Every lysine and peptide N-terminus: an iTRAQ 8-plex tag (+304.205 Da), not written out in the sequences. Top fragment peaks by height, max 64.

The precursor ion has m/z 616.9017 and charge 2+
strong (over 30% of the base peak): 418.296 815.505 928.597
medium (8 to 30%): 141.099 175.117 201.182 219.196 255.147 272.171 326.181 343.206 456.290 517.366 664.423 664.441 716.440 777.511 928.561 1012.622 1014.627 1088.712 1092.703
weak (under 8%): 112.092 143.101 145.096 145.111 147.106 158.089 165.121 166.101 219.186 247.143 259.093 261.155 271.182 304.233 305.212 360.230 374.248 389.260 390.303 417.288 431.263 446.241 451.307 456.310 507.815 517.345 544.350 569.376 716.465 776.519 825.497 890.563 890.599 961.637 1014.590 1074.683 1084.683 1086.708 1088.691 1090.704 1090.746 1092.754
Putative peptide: LVFLLAPR [high, 99%]
Mods: only the fixed ones
Molecular formula: C53[13C]7H101N14[15N]O12
Calculated monoisotopic mass: 1231.7959 Da
Precursor mass error: -5.7 ppm
Intensity explained: 40%
Cleavages seen: 7 of 7
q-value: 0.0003
Source protein: DNA polymerase sliding clamp (pcn, A0A097QVI2)
Location: 239-246
Taxon: Thermococcus eurythermalis
Neutral mass: 1231.789 Da
Fragment annotation: y1 (175.117), y2-NH3 (255.147), y2 (272.171), intact tag (305.212), y3-NH3 (326.181), y3 (343.206), a1 (390.303), b1 (418.296), y4 (456.290), b2 (517.366), y5 (569.376), b3 (664.441), y6 (716.440), b4 (777.511), y7 (815.505), b5 (890.599), b6 (961.637)

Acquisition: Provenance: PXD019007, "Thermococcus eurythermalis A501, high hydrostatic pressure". Sample origin: Thermococcus eurythermalis. Quantitative proteomics of the hyperthermophilic, piezophilic archaeon Thermococcus eurythermalis A501 under extreme stresses, here high hydrostatic pressure. Cells grown at 40 MPa (at 85°C and 95°C) were compared with the optimal condition (85°C, pH 7, 2.3% NaCl, 10 MPa), using quadruplicate cultures and 8-plex iTRAQ labelling. Conditions of this sample: strain: A501; material: cells; medium: Thermococcales rich medium; genome: CP008887-CP008888. Digest: trypsin. Note that the instrument was TripleTOF 5600.